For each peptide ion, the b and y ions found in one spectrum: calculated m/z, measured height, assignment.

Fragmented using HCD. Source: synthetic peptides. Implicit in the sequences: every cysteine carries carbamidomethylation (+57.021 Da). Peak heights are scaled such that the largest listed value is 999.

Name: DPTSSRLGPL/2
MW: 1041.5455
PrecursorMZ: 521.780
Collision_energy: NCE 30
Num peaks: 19
132.102 50 y1
213.087 350 b2
229.155 440 y2
286.176 140 y3
314.135 280 b3
399.260 30 y4
401.167 30 b4
407.706 50 b8^2
415.740 70 y8^2
456.233 50 b9^2
464.267 559 y9^2
555.361 100 y5
642.393 480 y6
644.300 60 b6
729.425 999 y7
757.384 50 b7
814.405 170 b8
830.473 859 y8
927.526 20 y9

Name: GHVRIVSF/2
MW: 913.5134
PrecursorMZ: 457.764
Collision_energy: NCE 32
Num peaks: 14
166.086 999 y1
195.088 599 b2
225.632 210 b4^2
253.118 290 y2
282.174 250 b5^2
331.708 190 b6^2
375.224 110 b7^2
429.253 160 y7^2
450.257 250 b4
563.341 260 b5
621.372 210 y5
662.410 210 b6
720.440 669 y6
749.442 90 b7

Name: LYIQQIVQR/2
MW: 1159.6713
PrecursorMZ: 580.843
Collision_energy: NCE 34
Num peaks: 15
175.119 300 y1
258.169 9 y4^2
277.155 612 b2
303.178 173 y2
386.227 25 y6^2
390.239 35 b3
402.246 245 y3
442.769 17 y7^2
515.330 259 y4
518.297 13 b4
643.389 614 y5
646.356 22 b5
771.447 938 y6
884.531 999 y7
1047.595 174 y8

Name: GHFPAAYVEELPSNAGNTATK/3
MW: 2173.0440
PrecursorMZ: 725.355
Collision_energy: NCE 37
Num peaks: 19
147.113 150 y1
195.088 250 b2
248.160 100 y2
319.198 60 y3
342.156 250 b3
420.245 100 y4
422.211 120 b8^2
480.741 150 y10^2
534.288 110 y5
581.283 240 b6
591.310 230 y6
662.347 210 y7
744.346 619 b7
776.390 190 y8
843.415 240 b8
863.422 420 y9
960.474 999 y10
972.457 270 b9
1101.500 330 b10

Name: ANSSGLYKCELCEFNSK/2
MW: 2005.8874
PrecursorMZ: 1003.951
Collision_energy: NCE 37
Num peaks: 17
147.113 450 y1
186.087 689 b2
234.145 999 y2
273.119 230 b3
348.188 659 y3
417.173 150 b5
495.256 509 y4
624.299 240 y5
784.329 509 y6
897.413 250 y7
981.446 110 b9
1026.456 170 y8
1110.488 180 b10
1186.487 380 y9
1223.573 100 b11
1314.582 410 y10
1477.645 130 y11

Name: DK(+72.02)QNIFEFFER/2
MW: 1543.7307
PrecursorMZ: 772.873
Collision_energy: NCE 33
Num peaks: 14
175.119 278 y1
304.162 94 y2
316.150 417 b2
444.209 165 b3
451.230 178 y3
558.252 125 b4
598.298 315 y4
671.336 79 b5
727.341 300 y5
874.409 999 y6
987.493 344 y7
1101.536 647 y8
1229.595 545 y9
1241.584 24 b9